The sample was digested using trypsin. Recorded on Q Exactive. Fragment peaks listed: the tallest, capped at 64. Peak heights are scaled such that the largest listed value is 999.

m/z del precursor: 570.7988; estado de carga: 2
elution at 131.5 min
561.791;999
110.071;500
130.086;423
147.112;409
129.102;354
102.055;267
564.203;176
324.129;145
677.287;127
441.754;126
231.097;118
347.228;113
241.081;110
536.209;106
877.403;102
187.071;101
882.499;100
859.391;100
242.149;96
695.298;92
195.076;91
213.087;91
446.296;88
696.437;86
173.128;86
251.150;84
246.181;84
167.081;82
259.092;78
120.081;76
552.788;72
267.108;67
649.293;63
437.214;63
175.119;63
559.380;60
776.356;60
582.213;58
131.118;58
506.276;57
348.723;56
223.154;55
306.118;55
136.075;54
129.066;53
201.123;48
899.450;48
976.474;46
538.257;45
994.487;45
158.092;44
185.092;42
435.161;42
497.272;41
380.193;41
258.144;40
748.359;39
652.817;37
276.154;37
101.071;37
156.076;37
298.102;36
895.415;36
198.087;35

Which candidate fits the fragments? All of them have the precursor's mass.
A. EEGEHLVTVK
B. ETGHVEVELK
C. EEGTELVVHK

The answer is EEGEHLVTVK, option A. Matching b and y ions: 15 for A, 4 for B and 6 for C.

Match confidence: secure, 99%
Annotation: {"102.055": "a1", "110.071": "H immonium", "129.102": "y1-H2O", "130.086": "y1-NH3", "147.112": "y1", "173.128": "int VT-CO", "187.071": "int EG", "201.123": "int VT", "223.154": "int HL-CO", "231.097": "a2", "241.081": "b2-H2O", "246.181": "y2", "251.150": "int HL", "259.092": "b2", "267.108": "int EH", "298.102": "b3-H2O", "306.118": "int GEH-H2O", "324.129": "int GEH", "347.228": "y3", "348.723": "y6 2+", "380.193": "int EHL", "437.214": "int GEHL", "441.754": "y8 2+", "446.296": "y4", "497.272": "y9-H2O 2+", "506.276": "y9 2+", "559.380": "y5", "561.791": "precursor-H2O 2+", "564.203": "b5-H2O", "582.213": "b5", "677.287": "b6-H2O", "695.298": "b6", "696.437": "y6", "776.356": "b7-H2O", "877.403": "b8-H2O", "882.499": "y8", "895.415": "b8", "976.474": "b9-H2O", "994.487": "b9"}